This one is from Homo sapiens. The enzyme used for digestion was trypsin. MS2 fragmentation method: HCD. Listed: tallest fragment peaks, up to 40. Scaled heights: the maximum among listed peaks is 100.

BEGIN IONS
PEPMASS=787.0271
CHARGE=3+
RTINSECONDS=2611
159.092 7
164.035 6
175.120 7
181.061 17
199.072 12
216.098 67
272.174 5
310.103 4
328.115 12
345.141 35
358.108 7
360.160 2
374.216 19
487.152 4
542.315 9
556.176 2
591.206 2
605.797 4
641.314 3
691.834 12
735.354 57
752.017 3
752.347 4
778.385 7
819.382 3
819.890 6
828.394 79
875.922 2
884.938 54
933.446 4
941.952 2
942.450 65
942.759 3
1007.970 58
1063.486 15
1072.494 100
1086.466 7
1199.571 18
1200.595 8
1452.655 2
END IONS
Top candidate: SQEMDLWSTATYTSSQ[Deamidated]NRPR
Confidence: medium, 80%
Not ruled out: SQEMDLWSTATYTSSQN[Deamidated]RPR, very low, 15%
The peaks do not settle the modification site.
Protein's organism: Homo sapiens
Fragment matches, assuming the first: 159.092 = immonium W; 175.120 = y1; 199.072 = b2-17; 216.098 = b2; 272.174 = y2; 328.115 = b3-17; 345.141 = b3; 360.160 = int. MDL; 542.315 = y4; 591.206 = b5; 605.797 = y10^2; 641.314 = y11^2; 691.834 = y12^2; 735.354 = y13^2; 819.382 = y14-18^2; 828.394 = y14^2; 875.922 = y15-18^2; 884.938 = y15^2; 933.446 = y16-18^2; 942.450 = y16^2; 1007.970 = y17^2; 1063.486 = y18-18^2; 1072.494 = y18^2